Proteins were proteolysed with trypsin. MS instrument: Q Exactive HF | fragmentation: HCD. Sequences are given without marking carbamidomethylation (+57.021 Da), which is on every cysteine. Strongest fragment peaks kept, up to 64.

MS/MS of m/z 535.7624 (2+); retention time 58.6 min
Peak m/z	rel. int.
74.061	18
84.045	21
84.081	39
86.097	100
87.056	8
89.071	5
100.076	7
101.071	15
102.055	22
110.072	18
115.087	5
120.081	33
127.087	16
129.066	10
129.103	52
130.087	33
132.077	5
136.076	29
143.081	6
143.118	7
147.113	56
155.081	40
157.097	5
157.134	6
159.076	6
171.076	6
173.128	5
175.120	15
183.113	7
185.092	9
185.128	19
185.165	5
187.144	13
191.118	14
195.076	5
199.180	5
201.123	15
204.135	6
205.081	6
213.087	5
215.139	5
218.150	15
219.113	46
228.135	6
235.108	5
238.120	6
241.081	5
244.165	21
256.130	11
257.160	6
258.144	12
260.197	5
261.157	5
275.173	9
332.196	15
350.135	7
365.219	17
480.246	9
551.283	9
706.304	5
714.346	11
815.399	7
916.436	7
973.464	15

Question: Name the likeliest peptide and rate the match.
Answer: PGTTYADFAK [99%]

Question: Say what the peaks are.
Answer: 147.113 [y1] | 129.103 [y1-H2O] | 155.081 [b2] | 84.081 [immonium K-NH3] | 130.087 [y1-NH3] | 120.081 [immonium F] | 136.076 [immonium Y] | 74.061 [immonium T] | 365.219 [y3] | 127.087 [a2] | 973.464 [y9] | 201.123 [y2-NH3] | 218.150 [y2] | 714.346 [y6] | 256.130 [b3] | 551.283 [y5] | 480.246 [y4] | 815.399 [y7] | 350.135 [int(YAD)] | 916.436 [y8] | 238.120 [b3-H2O] | 228.135 [a3] | 706.304 [b7]

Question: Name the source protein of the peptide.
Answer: Putative alpha-L-fucosidase (W03G11.3, P49713, Caenorhabditis elegans), residues 81 to 90.